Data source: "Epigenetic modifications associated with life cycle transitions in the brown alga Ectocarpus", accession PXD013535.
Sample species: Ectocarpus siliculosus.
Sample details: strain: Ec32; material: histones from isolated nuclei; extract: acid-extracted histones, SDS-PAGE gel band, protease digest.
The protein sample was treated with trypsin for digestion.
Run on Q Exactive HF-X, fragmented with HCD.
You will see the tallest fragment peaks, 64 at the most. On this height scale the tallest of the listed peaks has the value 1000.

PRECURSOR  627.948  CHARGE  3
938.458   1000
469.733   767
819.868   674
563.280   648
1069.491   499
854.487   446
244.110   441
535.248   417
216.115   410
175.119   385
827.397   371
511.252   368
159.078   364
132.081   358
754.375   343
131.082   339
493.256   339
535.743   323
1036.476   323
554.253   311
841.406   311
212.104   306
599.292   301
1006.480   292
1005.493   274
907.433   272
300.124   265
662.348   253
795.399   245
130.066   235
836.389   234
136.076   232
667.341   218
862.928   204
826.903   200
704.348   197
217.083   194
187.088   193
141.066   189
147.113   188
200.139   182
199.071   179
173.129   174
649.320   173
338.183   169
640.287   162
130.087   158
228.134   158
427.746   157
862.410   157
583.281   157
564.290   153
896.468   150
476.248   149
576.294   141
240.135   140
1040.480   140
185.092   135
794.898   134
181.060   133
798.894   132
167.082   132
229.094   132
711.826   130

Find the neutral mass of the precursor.
1880.822 Da, from (m/z − 1.00728) × 3.

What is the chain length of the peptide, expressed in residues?
Its length is 16 residues.

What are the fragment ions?
819.868 → y14(2+)
563.280 → y5
244.110 → b2
216.115 → a2
175.119 → y1
1036.476 → y9
907.433 → y8
662.348 → y6
836.389 → y7
476.248 → y4
711.826 → y12(2+)

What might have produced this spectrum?
GWSEEEKEAC(pam)VSETAR 90%

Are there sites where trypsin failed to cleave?
Count: 1. Location: after K7.

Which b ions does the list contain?
b2.

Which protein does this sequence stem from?
Heme oxygenase 1 (HY1, D7FK52), residues 312 to 327.